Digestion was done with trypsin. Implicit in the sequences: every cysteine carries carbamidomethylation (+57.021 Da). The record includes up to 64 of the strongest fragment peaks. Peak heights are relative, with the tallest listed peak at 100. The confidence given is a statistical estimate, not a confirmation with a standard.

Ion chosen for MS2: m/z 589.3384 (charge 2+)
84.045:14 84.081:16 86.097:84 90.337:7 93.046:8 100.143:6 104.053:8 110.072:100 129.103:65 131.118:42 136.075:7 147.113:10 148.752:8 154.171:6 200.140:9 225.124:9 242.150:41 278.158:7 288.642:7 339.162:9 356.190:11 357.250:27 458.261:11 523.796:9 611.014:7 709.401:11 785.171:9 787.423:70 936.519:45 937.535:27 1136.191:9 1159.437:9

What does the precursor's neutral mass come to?
From (m/z − 1.00728) × 2 we get 1176.662 Da.

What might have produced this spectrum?
LQNITNHPLK
ID confidence: almost certain, 99%
Also possible: none found

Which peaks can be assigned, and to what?
imm(Q-NH3) 84.045
imm(K-NH3) 84.081
imm(L/I) 86.097
imm(H) 110.072
y1-H2O 129.103
y1 147.113
b2-NH3 225.124
b2 242.150
b3-NH3 339.162
b3 356.190
y3 357.250
y9-H2O++ 523.796
y6 709.401
y8 936.519

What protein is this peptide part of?
Outer membrane protein (HGK51_05195, A0ABD7CDV8, Helicobacter pylori), residues 274 to 283 (shared; other genes: 7).

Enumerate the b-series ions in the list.
b2 and b3.

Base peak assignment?
mz=110.072; ion=imm(H); description=the immonium ion of histidine